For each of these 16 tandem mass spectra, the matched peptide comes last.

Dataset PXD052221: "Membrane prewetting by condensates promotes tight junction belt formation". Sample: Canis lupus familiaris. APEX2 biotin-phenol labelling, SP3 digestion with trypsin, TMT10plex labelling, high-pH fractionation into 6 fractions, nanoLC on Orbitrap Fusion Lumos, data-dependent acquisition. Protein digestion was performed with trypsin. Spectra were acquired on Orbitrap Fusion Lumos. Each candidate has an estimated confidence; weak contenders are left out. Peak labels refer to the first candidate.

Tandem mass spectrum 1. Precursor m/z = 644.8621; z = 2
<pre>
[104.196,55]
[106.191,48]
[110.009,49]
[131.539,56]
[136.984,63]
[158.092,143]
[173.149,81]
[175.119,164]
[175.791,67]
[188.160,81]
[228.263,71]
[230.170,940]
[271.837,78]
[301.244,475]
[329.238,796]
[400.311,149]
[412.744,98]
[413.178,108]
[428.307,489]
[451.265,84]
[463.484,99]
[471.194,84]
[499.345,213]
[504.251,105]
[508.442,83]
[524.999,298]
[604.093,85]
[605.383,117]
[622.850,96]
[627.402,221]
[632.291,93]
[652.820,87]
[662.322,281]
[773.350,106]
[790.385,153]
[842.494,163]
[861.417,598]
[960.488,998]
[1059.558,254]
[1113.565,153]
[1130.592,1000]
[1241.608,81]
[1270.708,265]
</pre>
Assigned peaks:
m/z 175.12: y1 +R
m/z 504.25: y5
m/z 662.32: y7 +GT
m/z 790.39: y8 +Q
m/z 861.42: y9 +A
m/z 960.49: y10 +V
m/z 329.24: b1 +[TMT6plex]-V
m/z 428.31: b2 +V
m/z 499.35: b3 +A
m/z 627.40: b4 +Q
m/z 842.49: b7 +GTG
m/z 158.09: y1-NH3
m/z 773.35: y8-NH3
m/z 301.24: a1
m/z 400.31: a2
m/z 230.17: tag ion
Match: [TMT6plex]-VVAQGTGSQGR 99%

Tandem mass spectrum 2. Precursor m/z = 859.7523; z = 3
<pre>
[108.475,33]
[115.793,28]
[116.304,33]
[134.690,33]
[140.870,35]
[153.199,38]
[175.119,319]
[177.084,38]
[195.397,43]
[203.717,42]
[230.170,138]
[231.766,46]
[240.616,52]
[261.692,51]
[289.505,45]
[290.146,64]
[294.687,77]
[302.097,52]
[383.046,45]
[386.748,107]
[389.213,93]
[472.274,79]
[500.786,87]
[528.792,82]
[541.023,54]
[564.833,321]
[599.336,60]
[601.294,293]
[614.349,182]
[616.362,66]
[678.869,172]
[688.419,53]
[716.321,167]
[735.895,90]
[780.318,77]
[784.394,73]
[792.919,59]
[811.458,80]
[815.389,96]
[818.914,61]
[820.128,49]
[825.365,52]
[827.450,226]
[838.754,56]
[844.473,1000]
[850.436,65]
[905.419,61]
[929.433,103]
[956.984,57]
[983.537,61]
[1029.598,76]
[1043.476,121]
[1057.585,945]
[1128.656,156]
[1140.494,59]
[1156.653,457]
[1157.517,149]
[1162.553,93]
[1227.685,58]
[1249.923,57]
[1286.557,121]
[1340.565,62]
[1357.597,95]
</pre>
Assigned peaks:
m/z 175.12: y1 +R
m/z 290.15: y2 +D
m/z 389.21: y3 +V
m/z 780.32: y6 +DM[Oxidation]E
m/z 616.36: b3 +[TMT6plex]-RTE
m/z 844.47: b5 +ID
m/z 472.27: b6 2+ +V
m/z 500.79: b7 2+ +G
m/z 1057.59: b8 +G
m/z 1156.65: b9 +V
m/z 1227.69: b10 +A
m/z 614.35: b10 2+
m/z 678.87: b11 2+ +E
m/z 735.90: b12 2+ +N
m/z 792.92: b13 2+ +N
m/z 956.98: b16 2+ +NVD
m/z 601.29: y5-CH4SO
m/z 716.32: y6-CH4SO
m/z 815.39: y7-CH4SO
m/z 929.43: y8-CH4SO
m/z 1043.48: y9-CH4SO
m/z 1157.52: y10-CH4SO
m/z 1286.56: y11-CH4SO
m/z 1357.60: y12-CH4SO
m/z 599.34: b3-NH3
m/z 827.45: b5-NH3
m/z 983.54: b7-NH3
m/z 784.39: b13-NH3 2+
m/z 1128.66: a9
m/z 230.17: tag ion
Match: [TMT6plex]-RTEIDVGGVAENNNVDM[Oxidation]EVDR 99%

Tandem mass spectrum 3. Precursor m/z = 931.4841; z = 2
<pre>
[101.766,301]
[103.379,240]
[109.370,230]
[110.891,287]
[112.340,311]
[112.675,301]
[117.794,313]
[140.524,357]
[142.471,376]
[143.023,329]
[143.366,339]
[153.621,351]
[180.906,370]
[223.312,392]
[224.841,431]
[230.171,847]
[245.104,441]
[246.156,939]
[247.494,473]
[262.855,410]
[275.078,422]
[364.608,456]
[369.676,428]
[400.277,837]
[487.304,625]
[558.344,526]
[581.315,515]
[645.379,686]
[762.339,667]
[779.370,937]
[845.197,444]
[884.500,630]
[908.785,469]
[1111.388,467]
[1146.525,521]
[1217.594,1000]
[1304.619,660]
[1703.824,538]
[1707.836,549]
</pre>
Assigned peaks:
m/z 246.16: y2 +AR
m/z 779.37: y7
m/z 1217.59: y12
m/z 1304.62: y13 +S
m/z 400.28: b2 +[TMT6plex]-GL
m/z 487.30: b3 +S
m/z 558.34: b4 +A
m/z 645.38: b5 +S
m/z 884.50: b8 +PAA
m/z 762.34: y7-NH3
m/z 230.17: tag ion
Match: [TMT6plex]-GLSASPAAAQPGSYEAR 90%

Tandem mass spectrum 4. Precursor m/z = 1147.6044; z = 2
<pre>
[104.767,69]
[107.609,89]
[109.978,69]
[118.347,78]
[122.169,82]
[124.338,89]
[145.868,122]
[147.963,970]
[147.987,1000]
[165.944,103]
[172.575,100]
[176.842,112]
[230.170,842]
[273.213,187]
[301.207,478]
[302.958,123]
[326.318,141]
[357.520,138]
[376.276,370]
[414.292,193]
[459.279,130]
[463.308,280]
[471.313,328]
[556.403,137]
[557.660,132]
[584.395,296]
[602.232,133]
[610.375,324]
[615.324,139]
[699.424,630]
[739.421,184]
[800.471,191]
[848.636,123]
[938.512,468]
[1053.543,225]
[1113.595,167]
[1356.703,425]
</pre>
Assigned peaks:
m/z 376.28: y1 +K[TMT6plex]
m/z 463.31: y2 +S
m/z 610.38: y3 +F
m/z 739.42: y4 +E
m/z 938.51: y6 +AQ
m/z 1053.54: y7 +D
m/z 301.21: b1 +[TMT6plex]-A
m/z 414.29: b2 +L
m/z 471.31: b3 +G
m/z 584.40: b4 +L
m/z 699.42: b5 +D
m/z 800.47: b6 +T
m/z 1356.70: b11
m/z 273.21: a1
m/z 556.40: a4
m/z 230.17: tag ion
Match: [TMT6plex]-ALGLDTGQQQDAQEFSK[TMT6plex] 99%

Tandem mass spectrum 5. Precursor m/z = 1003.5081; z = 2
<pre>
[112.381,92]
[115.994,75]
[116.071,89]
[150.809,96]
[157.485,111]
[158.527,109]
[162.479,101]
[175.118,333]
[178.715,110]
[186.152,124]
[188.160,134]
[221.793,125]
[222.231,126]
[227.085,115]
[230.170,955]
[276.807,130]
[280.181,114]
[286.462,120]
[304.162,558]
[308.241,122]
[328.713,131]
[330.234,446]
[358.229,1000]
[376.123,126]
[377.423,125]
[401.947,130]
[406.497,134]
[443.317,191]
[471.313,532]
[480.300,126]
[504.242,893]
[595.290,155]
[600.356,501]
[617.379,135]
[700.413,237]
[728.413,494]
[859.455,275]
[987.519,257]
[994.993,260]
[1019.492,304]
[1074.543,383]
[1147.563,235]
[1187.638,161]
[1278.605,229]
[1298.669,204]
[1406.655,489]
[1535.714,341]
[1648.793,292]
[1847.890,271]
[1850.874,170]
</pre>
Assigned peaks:
m/z 175.12: y1 +R
m/z 304.16: y2 +E
m/z 504.24: y4 +AE
m/z 1019.49: y9
m/z 1147.56: y10 +Q
m/z 1278.61: y11 +M
m/z 1406.66: y12 +Q
m/z 1535.71: y13 +E
m/z 1648.79: y14 +I
m/z 358.23: b1 +[TMT6plex]-Q
m/z 471.31: b2 +I
m/z 600.36: b3 +E
m/z 728.41: b4 +Q
m/z 859.46: b5 +M
m/z 987.52: b6 +Q
m/z 1074.54: b7 +S
m/z 1187.64: b8 +L
m/z 330.23: a1
m/z 443.32: a2
m/z 994.99: parent-NH3 2+
m/z 230.17: tag ion
Match: [TMT6plex]-QIEQMQSLISDAEER 99%

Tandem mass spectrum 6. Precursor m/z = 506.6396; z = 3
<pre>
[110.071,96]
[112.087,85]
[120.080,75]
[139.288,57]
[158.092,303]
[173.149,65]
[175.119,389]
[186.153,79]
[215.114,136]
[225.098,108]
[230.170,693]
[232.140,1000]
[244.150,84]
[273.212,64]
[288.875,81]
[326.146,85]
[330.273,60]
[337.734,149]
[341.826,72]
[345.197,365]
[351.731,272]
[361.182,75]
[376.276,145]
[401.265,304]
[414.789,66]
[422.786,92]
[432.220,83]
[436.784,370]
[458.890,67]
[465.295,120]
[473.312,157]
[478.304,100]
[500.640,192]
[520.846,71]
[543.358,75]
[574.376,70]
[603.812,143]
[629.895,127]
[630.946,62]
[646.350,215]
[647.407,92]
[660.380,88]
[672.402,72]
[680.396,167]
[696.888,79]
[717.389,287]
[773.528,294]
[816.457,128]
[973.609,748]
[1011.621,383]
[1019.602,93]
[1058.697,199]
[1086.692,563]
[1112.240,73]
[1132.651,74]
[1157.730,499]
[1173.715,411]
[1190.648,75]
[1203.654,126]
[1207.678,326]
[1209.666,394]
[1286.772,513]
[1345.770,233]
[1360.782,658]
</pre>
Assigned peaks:
m/z 175.12: y1 +R
m/z 232.14: y2 +G
m/z 361.18: y3 +E
m/z 432.22: y4 +A
m/z 646.35: y6 +TL
m/z 717.39: y7 +A
m/z 816.46: y8 +V
m/z 1173.72: y9 +K[TMT6plex]
m/z 345.20: b1 +[TMT6plex]-D
m/z 351.73: b2 2+ +K[TMT6plex]
m/z 401.27: b3 2+ +V
m/z 436.78: b4 2+ +A
m/z 973.61: b5 +T
m/z 1086.69: b6 +L
m/z 1157.73: b7 +A
m/z 1286.77: b8 +E
m/z 672.40: b9 2+ +G
m/z 158.09: y1-NH3
m/z 215.11: y2-NH3
m/z 478.30: b5-H2O 2+
m/z 773.53: a3
m/z 1058.70: a6
m/z 500.64: parent-H2O 3+
m/z 112.09: R-NH3 immonium
m/z 230.17: tag ion
Match: [TMT6plex]-DK[TMT6plex]VATLAEGR 99%

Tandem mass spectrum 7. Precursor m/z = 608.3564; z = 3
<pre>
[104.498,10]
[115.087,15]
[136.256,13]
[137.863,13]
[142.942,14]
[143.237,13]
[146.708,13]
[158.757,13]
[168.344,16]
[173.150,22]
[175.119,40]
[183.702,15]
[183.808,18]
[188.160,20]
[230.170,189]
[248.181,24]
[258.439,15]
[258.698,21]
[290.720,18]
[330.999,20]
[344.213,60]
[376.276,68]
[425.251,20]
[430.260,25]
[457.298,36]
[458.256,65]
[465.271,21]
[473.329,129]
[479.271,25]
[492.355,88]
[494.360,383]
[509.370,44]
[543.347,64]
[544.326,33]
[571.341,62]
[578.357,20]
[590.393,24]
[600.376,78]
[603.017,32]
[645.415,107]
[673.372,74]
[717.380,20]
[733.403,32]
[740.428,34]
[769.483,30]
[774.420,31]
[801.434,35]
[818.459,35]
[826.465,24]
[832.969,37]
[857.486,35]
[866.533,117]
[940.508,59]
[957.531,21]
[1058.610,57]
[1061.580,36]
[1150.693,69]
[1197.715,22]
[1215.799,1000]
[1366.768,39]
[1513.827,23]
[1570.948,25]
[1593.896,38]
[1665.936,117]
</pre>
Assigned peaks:
m/z 376.28: y1 +K[TMT6plex]
m/z 473.33: y2 +P
m/z 769.48: y5 +PQA
m/z 866.53: y6 +P
m/z 1150.69: y8 +QR
m/z 1366.77: y10 +SE
m/z 740.43: y11 2+ +I
m/z 344.21: b1 +[TMT6plex]-N
m/z 457.30: b2 +I
m/z 544.33: b3 +S
m/z 673.37: b4 +E
m/z 801.43: b5 +Q
m/z 957.53: b6 +R
m/z 479.27: b6 2+
m/z 425.25: y6-NH3 2+
m/z 940.51: b6-NH3
m/z 230.17: tag ion
Match: [TMT6plex]-NISEQRPPQAPK[TMT6plex] 99%

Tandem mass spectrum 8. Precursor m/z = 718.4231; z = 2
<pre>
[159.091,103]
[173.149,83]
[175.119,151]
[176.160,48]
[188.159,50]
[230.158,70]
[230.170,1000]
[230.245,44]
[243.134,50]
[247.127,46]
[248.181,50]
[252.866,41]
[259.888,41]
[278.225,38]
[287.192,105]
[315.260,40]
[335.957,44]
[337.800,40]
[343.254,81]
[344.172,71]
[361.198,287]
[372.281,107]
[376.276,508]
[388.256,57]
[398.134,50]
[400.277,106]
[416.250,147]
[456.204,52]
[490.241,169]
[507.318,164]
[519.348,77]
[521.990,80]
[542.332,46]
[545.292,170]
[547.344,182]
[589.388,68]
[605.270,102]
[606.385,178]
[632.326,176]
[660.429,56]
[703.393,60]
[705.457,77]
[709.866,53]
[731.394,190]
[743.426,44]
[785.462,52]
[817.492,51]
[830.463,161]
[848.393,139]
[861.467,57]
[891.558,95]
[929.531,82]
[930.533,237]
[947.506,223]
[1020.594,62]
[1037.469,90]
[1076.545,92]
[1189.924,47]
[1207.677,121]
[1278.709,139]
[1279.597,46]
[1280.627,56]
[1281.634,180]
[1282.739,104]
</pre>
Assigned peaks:
m/z 376.28: y1 +K[TMT6plex]
m/z 507.32: y2 +M
m/z 606.39: y3 +V
m/z 705.46: y4 +V
m/z 891.56: y6 +SV
m/z 1020.59: y7 +E
m/z 416.25: b1 +[TMT6plex]-W
m/z 545.29: b2 +E
m/z 632.33: b3 +S
m/z 731.39: b4 +V
m/z 830.46: b5 +V
m/z 929.53: b6 +V
m/z 388.26: a1
m/z 159.09: W immonium
m/z 230.17: tag ion
Match: [TMT6plex]-WESVVVMK[TMT6plex] 99%

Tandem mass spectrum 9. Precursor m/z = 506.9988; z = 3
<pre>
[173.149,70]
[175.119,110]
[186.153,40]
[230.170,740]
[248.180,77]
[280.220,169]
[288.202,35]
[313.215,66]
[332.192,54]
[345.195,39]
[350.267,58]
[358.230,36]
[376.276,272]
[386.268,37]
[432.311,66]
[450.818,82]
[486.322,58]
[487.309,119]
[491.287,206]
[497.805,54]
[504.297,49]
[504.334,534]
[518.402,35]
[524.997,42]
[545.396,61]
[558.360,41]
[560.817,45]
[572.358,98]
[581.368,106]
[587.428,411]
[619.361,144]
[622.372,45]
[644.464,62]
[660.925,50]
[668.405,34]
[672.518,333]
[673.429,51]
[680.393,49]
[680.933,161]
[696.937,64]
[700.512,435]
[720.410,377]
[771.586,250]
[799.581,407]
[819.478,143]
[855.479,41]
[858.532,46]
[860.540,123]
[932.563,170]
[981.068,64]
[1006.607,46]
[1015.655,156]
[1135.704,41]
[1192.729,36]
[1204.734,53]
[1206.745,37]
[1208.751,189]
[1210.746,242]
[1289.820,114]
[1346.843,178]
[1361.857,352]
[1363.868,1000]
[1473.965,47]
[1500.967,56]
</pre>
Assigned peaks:
m/z 376.28: y1 +K[TMT6plex]
m/z 504.33: y2 +Q
m/z 619.36: y3 +D
m/z 720.41: y4 +T
m/z 819.48: y5 +V
m/z 932.56: y6 +L
m/z 587.43: b1 +[TMT6plex]-K[TMT6plex]
m/z 700.51: b2 +L
m/z 799.58: b3 +V
m/z 450.82: b4 2+ +T
m/z 1015.66: b5 +D
m/z 572.36: b6 2+ +Q
m/z 486.32: y2-H2O
m/z 487.31: y2-NH3
m/z 672.52: a2
m/z 771.59: a3
m/z 230.17: tag ion
Match: [TMT6plex]-K[TMT6plex]LVTDQK[TMT6plex] 99%

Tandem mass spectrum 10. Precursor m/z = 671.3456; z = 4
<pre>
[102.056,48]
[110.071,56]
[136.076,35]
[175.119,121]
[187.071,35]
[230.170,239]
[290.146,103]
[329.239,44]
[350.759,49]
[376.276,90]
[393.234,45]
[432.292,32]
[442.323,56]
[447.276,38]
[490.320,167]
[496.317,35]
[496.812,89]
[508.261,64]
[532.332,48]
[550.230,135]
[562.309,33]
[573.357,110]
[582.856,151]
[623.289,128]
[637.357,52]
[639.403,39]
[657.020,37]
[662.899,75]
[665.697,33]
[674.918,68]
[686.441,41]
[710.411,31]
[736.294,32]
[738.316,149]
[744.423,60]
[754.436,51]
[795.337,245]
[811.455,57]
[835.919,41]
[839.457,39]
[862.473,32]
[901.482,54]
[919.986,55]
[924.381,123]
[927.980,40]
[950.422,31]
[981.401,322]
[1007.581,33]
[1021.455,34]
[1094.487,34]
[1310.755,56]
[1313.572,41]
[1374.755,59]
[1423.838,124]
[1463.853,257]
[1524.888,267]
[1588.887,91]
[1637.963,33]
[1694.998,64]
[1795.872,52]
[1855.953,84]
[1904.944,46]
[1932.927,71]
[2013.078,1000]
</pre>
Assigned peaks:
m/z 376.28: y1 +K[TMT6plex]
m/z 490.32: y2 +N
m/z 637.36: y3 +M[Oxidation]
m/z 1374.76: y9
m/z 744.42: y10 2+ +L
m/z 1588.89: y11 +T
m/z 393.23: b1 +[TMT6plex]-Y
m/z 508.26: b2 +D
m/z 623.29: b3 +D
m/z 738.32: b4 +D
m/z 795.34: b5 +G
m/z 924.38: b6 +E
m/z 981.40: b7 +G
m/z 1094.49: b8 +I
m/z 1795.87: b14
m/z 1932.93: b15 +H
m/z 573.36: y3-CH4SO
m/z 686.44: y4-CH4SO
m/z 1007.58: y7-CH4SO
m/z 1310.76: y9-CH4SO
m/z 1423.84: y10-CH4SO
m/z 1524.89: y11-CH4SO
m/z 1637.96: y12-CH4SO
m/z 1695.00: y13-CH4SO
m/z 1904.94: a15
m/z 102.06: E immonium
m/z 110.07: H immonium
m/z 136.08: Y immonium
m/z 230.17: tag ion
Match: [TMT6plex]-YDDDGEGITLFRPSHLM[Oxidation]NK[TMT6plex] 99%

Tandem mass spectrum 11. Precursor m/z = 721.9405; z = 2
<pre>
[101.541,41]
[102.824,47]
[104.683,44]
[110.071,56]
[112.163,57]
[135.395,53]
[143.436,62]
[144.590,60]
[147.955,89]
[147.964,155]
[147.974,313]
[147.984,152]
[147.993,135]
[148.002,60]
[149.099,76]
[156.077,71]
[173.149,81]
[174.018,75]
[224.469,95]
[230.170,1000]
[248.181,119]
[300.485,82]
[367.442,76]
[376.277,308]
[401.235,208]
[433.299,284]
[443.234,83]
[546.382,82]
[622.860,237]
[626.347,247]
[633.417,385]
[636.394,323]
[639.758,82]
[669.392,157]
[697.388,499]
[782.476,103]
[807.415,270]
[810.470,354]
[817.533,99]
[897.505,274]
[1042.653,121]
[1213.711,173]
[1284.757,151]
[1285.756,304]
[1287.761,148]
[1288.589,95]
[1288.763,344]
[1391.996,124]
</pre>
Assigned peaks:
m/z 376.28: y1 +K[TMT6plex]
m/z 433.30: y2 +G
m/z 546.38: y3 +I
m/z 633.42: y4 +S
m/z 817.53: y6 +AI
m/z 1042.65: y8 +PQ
m/z 401.24: b3 +[TMT6plex]-GGG
m/z 626.35: b5 +PQ
m/z 697.39: b6 +A
m/z 810.47: b7 +I
m/z 897.51: b8 +S
m/z 669.39: a6
m/z 782.48: a7
m/z 230.17: tag ion
Match: [TMT6plex]-GGGPQAISIGK[TMT6plex] 99%

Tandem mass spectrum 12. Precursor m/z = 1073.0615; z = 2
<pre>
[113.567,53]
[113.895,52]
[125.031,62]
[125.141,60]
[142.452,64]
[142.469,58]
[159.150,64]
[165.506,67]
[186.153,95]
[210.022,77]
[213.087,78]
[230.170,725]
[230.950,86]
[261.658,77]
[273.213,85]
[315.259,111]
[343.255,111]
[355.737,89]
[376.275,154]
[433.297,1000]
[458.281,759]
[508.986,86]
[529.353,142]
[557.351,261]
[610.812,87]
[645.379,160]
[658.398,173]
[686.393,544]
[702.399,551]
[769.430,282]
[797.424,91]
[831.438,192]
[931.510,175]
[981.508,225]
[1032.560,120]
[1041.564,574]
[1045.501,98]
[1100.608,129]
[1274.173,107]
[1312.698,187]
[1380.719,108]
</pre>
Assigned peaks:
m/z 376.28: y1 +K[TMT6plex]
m/z 433.30: y2 +G
m/z 645.38: y4 +PD
m/z 702.40: y5 +G
m/z 831.44: y6 +E
m/z 1100.61: y9 +VAV
m/z 1312.70: y11 +PD
m/z 343.26: b1 +[TMT6plex]-L
m/z 458.28: b2 +D
m/z 557.35: b3 +V
m/z 686.39: b4 +E
m/z 1045.50: b7 +M[Oxidation]PD
m/z 769.43: b5-CH4SO
m/z 981.51: b7-CH4SO
m/z 315.26: a1
m/z 529.35: a3
m/z 658.40: a4
m/z 213.09: internal-PD
m/z 230.17: tag ion
Match: [TMT6plex]-LDVEM[Oxidation]PDVAVEGPDGK[TMT6plex] 99%

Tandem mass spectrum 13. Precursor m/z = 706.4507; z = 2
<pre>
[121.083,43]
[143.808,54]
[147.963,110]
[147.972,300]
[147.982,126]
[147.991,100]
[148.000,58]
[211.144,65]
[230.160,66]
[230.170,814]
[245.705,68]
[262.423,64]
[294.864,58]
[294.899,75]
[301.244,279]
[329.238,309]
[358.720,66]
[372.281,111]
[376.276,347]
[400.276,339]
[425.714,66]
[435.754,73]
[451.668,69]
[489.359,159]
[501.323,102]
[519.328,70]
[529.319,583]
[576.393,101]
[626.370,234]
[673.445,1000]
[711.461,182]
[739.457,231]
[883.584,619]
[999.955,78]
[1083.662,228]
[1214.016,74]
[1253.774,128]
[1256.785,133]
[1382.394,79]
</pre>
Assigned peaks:
m/z 376.28: y1 +K[TMT6plex]
m/z 489.36: y2 +L
m/z 576.39: y3 +S
m/z 673.45: y4 +P
m/z 883.58: y6 +PL
m/z 1083.66: y8 +AE
m/z 329.24: b1 +[TMT6plex]-V
m/z 400.28: b2 +A
m/z 529.32: b3 +E
m/z 626.37: b4 +P
m/z 739.46: b5 +L
m/z 301.24: a1
m/z 372.28: a2
m/z 501.32: a3
m/z 711.46: a5
m/z 211.14: internal-PL
m/z 230.17: tag ion
Match: [TMT6plex]-VAEPLPSLK[TMT6plex] 99%

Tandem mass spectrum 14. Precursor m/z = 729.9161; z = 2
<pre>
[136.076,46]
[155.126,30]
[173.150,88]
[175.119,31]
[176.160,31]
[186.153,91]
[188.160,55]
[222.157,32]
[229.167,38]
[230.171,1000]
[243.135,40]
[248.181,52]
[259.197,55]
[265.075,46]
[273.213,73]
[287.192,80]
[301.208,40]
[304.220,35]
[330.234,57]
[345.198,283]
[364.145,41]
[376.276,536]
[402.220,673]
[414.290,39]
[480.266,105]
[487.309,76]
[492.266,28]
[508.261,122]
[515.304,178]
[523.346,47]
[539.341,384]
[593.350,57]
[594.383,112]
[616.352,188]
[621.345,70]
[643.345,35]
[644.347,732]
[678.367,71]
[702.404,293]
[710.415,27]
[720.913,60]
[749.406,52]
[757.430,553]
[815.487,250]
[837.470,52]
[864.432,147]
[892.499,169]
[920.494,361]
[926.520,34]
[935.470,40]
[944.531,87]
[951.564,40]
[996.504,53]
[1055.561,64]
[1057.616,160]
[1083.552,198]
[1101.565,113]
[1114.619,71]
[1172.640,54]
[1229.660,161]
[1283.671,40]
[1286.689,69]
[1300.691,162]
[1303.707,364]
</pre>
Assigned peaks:
m/z 376.28: y1 +K[TMT6plex]
m/z 539.34: y2 +Y
m/z 702.40: y3 +Y
m/z 815.49: y4 +L
m/z 944.53: y5 +E
m/z 1057.62: y6 +L
m/z 1172.64: y7 +D
m/z 287.19: b1 +[TMT6plex]-G
m/z 402.22: b2 +D
m/z 515.30: b3 +L
m/z 644.35: b4 +E
m/z 757.43: b5 +L
m/z 920.49: b6 +Y
m/z 1083.55: b7 +Y
m/z 926.52: y5-H2O
m/z 259.20: a1
m/z 487.31: a3
m/z 616.35: a4
m/z 892.50: a6
m/z 1055.56: a7
m/z 720.91: parent-H2O 2+
m/z 243.14: internal-LE
m/z 136.08: Y immonium
m/z 230.17: tag ion
Match: [TMT6plex]-GDLELYYK[TMT6plex] 99%

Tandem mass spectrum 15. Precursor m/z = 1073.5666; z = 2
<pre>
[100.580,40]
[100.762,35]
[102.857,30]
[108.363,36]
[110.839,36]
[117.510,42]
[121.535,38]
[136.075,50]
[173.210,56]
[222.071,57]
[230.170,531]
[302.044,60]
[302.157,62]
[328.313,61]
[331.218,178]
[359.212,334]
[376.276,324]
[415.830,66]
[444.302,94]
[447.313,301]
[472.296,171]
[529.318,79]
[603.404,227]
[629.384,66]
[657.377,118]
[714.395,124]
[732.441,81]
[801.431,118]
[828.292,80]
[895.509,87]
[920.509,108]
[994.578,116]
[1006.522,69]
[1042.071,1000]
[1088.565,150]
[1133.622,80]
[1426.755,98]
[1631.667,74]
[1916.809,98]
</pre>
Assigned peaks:
m/z 376.28: y1 +K[TMT6plex]
m/z 447.31: y2 +A
m/z 603.40: y4 +GV
m/z 732.44: y5 +E
m/z 895.51: y6 +Y
m/z 994.58: y7 +V
m/z 359.21: b1 +[TMT6plex]-E
m/z 472.30: b2 +L
m/z 529.32: b3 +G
m/z 657.38: b4 +Q
m/z 714.40: b5 +G
m/z 801.43: b6 +S
m/z 331.22: a1
m/z 444.30: a2
m/z 629.38: a4
m/z 136.08: Y immonium
m/z 230.17: tag ion
Match: [TMT6plex]-ELGQGSFGM[Oxidation]VYEGVAK[TMT6plex] 99%

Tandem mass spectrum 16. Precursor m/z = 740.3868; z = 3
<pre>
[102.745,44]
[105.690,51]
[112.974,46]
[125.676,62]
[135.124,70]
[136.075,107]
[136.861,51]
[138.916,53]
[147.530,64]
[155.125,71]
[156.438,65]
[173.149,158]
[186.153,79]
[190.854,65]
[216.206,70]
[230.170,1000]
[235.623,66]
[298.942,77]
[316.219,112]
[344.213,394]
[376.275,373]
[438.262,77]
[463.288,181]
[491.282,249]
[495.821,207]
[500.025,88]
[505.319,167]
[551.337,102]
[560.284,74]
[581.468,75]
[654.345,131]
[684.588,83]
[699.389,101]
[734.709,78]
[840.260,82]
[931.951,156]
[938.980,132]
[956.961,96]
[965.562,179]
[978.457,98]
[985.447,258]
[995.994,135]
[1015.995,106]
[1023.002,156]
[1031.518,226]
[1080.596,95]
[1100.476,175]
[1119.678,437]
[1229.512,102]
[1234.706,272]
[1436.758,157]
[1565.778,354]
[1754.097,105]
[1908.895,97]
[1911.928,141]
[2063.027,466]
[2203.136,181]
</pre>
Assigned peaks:
m/z 376.28: y1 +K[TMT6plex]
m/z 505.32: y2 +E
m/z 495.82: y4 2+ +QK[TMT6plex]
m/z 1119.68: y5 +E
m/z 1234.71: y6 +D
m/z 1436.76: y8 +SD
m/z 344.21: b1 +[TMT6plex]-N
m/z 491.28: b2 +F
m/z 654.35: b3 +Y
m/z 985.45: b6 +ESD
m/z 1100.48: b7 +D
m/z 1229.51: b8 +E
m/z 551.34: y5-H2O 2+
m/z 316.22: a1
m/z 463.29: a2
m/z 734.71: parent-NH3 3+
m/z 136.08: Y immonium
m/z 230.17: tag ion
Match: [TMT6plex]-NFYESDDEQK[TMT6plex]EK[TMT6plex] 99%